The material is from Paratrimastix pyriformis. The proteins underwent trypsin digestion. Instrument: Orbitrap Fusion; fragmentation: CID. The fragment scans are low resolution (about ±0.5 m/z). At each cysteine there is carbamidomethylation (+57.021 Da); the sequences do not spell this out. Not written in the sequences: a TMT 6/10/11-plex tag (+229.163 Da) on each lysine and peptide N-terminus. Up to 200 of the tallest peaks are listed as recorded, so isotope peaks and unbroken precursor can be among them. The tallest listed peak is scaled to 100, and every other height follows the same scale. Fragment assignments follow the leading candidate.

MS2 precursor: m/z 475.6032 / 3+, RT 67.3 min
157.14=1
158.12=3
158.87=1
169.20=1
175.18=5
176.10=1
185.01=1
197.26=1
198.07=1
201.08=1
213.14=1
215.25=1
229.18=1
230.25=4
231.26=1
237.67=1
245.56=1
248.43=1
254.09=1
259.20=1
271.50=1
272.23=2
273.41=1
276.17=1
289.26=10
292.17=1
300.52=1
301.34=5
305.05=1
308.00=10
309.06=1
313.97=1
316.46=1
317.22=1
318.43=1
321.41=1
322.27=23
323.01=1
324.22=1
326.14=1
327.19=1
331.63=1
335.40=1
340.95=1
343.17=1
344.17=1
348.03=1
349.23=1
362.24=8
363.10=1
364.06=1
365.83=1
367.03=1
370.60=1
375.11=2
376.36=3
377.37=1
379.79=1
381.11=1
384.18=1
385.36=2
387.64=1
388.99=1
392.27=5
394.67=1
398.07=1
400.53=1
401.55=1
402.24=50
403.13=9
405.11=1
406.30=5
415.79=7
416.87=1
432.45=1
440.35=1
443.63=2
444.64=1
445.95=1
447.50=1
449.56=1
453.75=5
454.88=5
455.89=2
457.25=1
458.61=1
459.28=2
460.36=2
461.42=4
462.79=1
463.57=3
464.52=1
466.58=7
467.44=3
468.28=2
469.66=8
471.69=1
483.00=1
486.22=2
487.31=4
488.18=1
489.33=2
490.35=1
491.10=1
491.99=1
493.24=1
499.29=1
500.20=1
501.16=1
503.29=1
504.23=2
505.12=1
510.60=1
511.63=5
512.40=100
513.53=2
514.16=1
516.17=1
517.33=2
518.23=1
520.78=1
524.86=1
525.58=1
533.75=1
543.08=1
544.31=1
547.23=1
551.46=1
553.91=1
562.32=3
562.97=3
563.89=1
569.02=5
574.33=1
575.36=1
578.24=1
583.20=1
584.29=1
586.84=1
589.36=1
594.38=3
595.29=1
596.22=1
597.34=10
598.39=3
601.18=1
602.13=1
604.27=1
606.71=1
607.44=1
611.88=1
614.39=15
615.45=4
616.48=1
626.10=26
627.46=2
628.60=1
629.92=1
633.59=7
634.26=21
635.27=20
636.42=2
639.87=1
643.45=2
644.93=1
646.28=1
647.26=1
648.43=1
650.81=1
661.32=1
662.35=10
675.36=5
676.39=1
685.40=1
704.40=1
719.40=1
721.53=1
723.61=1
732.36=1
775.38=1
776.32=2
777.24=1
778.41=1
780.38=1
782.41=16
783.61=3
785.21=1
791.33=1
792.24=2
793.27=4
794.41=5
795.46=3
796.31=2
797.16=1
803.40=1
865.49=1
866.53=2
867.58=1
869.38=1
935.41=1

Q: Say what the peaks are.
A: 175.18 y1, 289.26 y3, 402.24 y4, 614.39 y6, 308.00 y6++, 782.41 y8, 562.97 y10++, 301.34 b1, 487.31 b2, 322.27 b3++, 406.30 b5++, 454.88 b6++, 512.40 b7++, 569.02 b8++, 626.10 b10++, 158.12 y1-NH3, 272.23 y3-NH3, 597.34 b9++ or y6-NH3, 403.13 y4 isotope, 488.18 b2 isotope

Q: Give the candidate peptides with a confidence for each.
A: AWRPAPDLGGR
Probability: 99%
Other contenders: none in contention